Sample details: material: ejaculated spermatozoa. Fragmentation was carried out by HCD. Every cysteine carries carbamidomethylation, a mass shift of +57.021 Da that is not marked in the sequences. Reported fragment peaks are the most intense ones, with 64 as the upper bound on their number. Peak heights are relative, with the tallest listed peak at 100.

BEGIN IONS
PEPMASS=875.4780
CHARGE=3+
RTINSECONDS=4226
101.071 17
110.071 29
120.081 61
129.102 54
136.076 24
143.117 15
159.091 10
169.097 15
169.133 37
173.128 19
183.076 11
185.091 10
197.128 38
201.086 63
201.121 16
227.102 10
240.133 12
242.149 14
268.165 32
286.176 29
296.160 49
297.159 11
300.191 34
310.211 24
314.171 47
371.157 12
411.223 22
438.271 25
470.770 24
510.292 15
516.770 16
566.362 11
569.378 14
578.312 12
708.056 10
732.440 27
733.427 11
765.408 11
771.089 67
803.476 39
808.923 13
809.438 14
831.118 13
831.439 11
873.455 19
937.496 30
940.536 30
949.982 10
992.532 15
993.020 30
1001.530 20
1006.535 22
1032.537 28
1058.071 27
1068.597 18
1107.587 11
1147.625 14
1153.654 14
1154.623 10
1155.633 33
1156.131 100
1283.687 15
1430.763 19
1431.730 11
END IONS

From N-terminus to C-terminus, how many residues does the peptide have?
Peptide length = 24 residues.

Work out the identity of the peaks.
  300.191 y(3)
  569.378 y(5)
  732.440 y(6)
  803.476 y(7)
  940.536 y(8)
  470.770 y(8)(2+)
  1068.597 y(10)
  1155.633 y(11)
  578.312 y(11)(2+)
  1283.687 y(12)
  1430.763 y(13)
  765.408 y(14)(2+)
  808.923 y(15)(2+)
  873.455 y(16)(2+)
  937.496 y(17)(2+)
  1001.530 y(18)(2+)
  1058.071 y(19)(2+)
  1156.131 y(21)(2+)
  771.089 y(21)(3+)
  201.086 b(2)
  314.171 b(3)
  411.223 b(4)
  510.292 b(5)
  992.532 y(18)-H2O(2+)
  993.020 y(18)-NH3(2+)
  1147.625 y(21)-NH3(2+)
  183.076 b(2)-H2O
  296.160 b(3)-H2O
  733.427 b(7)-H2O
  1154.623 b(21)-NH3(2+)
  286.176 a(3)
  169.097 PA internal
  169.133 PV-CO internal
  173.128 SL-CO internal
  197.128 PV internal
  201.121 SL internal
  242.149 LQ internal
  310.211 LPV internal
  438.271 PVLQ internal
  566.362 PVLQK internal
  101.071 Imm-Q
  110.071 Imm-H
  120.081 Imm-F
  136.076 Imm-Y

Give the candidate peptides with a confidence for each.
(+42.01)-ASLPVLQKESVFQSGAHAYRIPAL (near certain)